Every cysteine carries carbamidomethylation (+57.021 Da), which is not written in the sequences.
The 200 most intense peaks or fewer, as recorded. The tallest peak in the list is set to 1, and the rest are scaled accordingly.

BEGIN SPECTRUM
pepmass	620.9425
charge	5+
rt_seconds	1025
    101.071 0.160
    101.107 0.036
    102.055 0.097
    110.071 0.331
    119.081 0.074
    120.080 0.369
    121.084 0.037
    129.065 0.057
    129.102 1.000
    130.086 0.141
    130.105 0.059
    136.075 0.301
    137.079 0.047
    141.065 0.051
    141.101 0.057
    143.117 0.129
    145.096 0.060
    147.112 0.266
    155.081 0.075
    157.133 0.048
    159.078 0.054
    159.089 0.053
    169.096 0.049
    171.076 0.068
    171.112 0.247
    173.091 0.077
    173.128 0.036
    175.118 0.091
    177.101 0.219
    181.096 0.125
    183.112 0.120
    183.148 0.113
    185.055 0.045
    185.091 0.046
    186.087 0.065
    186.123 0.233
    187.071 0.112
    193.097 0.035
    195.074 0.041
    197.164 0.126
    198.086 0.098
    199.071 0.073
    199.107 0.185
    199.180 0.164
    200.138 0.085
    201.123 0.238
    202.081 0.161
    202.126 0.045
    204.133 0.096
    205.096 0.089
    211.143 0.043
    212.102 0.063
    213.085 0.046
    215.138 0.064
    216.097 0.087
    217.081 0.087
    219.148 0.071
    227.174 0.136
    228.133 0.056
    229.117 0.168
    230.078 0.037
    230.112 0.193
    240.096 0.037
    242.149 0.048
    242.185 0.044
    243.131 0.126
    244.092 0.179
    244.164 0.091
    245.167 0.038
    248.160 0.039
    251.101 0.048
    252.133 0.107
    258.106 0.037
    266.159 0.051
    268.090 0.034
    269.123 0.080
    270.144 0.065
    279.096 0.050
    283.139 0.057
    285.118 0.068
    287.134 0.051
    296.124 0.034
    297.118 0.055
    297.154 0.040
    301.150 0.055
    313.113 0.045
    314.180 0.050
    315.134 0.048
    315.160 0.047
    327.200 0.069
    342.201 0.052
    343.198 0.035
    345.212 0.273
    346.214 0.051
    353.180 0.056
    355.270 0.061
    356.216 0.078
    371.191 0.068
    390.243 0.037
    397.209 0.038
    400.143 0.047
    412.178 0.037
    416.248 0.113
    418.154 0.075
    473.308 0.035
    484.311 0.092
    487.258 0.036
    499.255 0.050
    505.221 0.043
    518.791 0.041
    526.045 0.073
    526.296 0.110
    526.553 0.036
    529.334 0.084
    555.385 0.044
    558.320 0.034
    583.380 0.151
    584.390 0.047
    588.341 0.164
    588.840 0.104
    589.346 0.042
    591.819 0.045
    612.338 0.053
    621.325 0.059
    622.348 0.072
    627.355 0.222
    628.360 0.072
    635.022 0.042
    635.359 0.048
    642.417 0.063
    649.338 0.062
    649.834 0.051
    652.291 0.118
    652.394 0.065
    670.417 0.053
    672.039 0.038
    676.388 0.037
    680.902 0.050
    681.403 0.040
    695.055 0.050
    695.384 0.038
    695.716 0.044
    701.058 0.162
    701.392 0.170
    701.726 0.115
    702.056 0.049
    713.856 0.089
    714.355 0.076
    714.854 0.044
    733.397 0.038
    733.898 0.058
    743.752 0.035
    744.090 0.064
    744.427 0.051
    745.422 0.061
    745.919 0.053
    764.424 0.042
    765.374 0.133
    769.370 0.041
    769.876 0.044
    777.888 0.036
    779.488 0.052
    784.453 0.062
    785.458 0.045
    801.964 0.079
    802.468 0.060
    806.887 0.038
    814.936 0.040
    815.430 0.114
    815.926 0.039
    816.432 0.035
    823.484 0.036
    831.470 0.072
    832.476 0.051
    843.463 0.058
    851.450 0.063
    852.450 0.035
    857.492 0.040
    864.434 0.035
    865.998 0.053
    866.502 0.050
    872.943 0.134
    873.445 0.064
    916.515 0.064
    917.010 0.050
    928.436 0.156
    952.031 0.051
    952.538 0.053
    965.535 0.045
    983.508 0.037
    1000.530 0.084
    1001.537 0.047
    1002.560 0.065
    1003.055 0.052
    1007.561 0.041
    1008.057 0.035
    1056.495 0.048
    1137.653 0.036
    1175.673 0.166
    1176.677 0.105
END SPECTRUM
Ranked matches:
1) KILEVSNTDPTATQLEGKPLADHLLAPTK, firm, 99%
Mods: none | Theoretical neutral mass: 3099.6816 Da | Matched intensity: 38% | Neutral mass: 3099.676 Da | Order not shown by the fragments: K1-I2, T8-D9, P19-L20, A21-D22
Peak assignments:
101.071: Q immonium
101.107: a1
102.055: E immonium
110.071: H immonium
129.102: y1-18
130.086: y1-17
130.105: y1-18 isotope
147.112: y1
242.185: b2
248.160: y2
252.133: internal PTA-18
270.144: internal PTA
283.139: internal VSN-18
301.150: internal VSN
327.200: y3-18
342.201: internal LEV
343.198: internal TQL
345.212: y3
346.214: y3 isotope
353.180: internal QLE-18
355.270: b3
356.216: internal ILE
371.191: internal QLE
390.243: y7^2+
397.209: internal PLAD
416.248: y4
418.154: internal SNTD
484.311: b4
529.334: y5
555.385: a5
583.380: b5
588.341: y11^2+
588.840: y11^2+ isotope
589.346: y11^2+ 2nd isotope
612.338: internal PTATQL
635.022: y18^3+
635.359: y18^3+ isotope
642.417: y6
652.394: y12^2+
670.417: b6
680.902: y13^2+
681.403: y13^2+ isotope
701.058: y20^3+
701.392: y20^3+ isotope
701.726: y20^3+ 2nd isotope
702.056: y20^3+ 3rd isotope
745.422: y14^2+
745.919: y14^2+ isotope
784.453: b7
785.458: b7 isotope
801.964: y15^2+
802.468: y15^2+ isotope
865.998: y16^2+
866.502: y16^2+ isotope
916.515: y17^2+
917.010: y17^2+ isotope
952.031: y18^2+
952.538: y18^2+ isotope
965.535: y9
983.508: b9-17
1000.530: b9
1001.537: b9 isotope
1002.560: y19^2+
1003.055: y19^2+ isotope
1175.673: y11
1176.677: y11 isotope

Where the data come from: Peptides were generated by digestion with trypsin. How were the spectra acquired? On Q Exactive HF, using HCD.